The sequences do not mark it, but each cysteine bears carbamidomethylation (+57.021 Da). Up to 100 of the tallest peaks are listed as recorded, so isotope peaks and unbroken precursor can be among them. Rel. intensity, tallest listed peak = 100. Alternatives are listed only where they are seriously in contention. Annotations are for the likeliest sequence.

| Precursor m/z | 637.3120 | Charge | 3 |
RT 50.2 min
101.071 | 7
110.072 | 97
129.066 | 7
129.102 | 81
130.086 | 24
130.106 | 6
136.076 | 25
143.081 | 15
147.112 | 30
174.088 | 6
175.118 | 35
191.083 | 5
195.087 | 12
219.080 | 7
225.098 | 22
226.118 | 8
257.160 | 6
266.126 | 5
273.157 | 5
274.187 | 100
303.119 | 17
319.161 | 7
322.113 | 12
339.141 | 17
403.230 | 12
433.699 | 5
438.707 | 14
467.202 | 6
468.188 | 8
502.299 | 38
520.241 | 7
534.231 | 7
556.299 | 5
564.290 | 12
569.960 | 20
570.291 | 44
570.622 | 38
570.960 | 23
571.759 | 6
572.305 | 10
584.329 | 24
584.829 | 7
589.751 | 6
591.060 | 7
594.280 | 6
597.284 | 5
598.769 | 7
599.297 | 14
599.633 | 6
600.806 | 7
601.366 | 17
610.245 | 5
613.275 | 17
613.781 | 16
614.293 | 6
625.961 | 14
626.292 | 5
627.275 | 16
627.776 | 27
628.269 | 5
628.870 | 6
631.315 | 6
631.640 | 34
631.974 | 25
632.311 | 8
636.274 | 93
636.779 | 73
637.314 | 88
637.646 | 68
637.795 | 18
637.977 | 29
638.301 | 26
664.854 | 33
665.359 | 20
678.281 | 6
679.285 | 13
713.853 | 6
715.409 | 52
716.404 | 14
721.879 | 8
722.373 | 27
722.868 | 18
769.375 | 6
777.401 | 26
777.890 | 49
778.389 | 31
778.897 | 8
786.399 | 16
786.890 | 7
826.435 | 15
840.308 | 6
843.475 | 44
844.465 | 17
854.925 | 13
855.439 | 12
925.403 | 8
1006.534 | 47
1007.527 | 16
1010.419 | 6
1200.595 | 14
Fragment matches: immonium Q = 101.071, immonium H = 110.072, immonium Y = 136.076, a2 = 174.088, y1 = 175.118, GH internal = 195.087, b4-H2O++ = 225.098, y2-NH3 = 257.160, HQ internal = 266.126, y2 = 274.187, b3-NH3 = 322.113, b3 = 339.141, y3 = 403.230, b4 = 467.202, y4 = 502.299, b9++ = 534.231, y14+++ = 570.291, y14+++ M+1 = 570.622, y14+++ M+2 = 570.960, y9++ = 572.305, y5-NH3 = 584.329, b10-NH3++ = 589.751, y15+++ = 599.297, y15+++ M+1 = 599.633, y10++ = 600.806, y5 = 601.366, parent-H2O+++ = 631.315, parent-NH3+++ = 631.640, parent-NH3+++ M+1 = 631.974, parent-NH3+++ M+2 = 632.311, parent+++ = 637.314, parent+++ M+1 = 637.646, parent+++ M+2 = 637.977, y11++ = 664.854, y11++ M+1 = 665.359, y12-NH3++ = 713.853, y6 = 715.409, y12++ = 722.373, y12++ M+1 = 722.868, y13-H2O++ = 777.401, y13-NH3++ = 777.890, y13-NH3++ M+1 = 778.389, y13-NH3++ M+2 = 778.897, y13++ = 786.399, y7-NH3 = 826.435, y7 = 843.475, y14++ = 854.925, y8 = 1006.534, y10 = 1200.595
Leading candidate: NSHQN[+0.9840]KGHYQNVVEVR (prob. 80%) / NSHQ[+0.9840]NKGHYQNVVEVR (prob. 20%)
Localization is not certain.
Protein match: Semenogelin-1 (SEMG1, P04279) | Taxon: Homo sapiens | Measured neutral mass: 1908.914 Da

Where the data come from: Sample origin: Homo sapiens. Digest: trypsin. MS2 fragmentation method: HCD.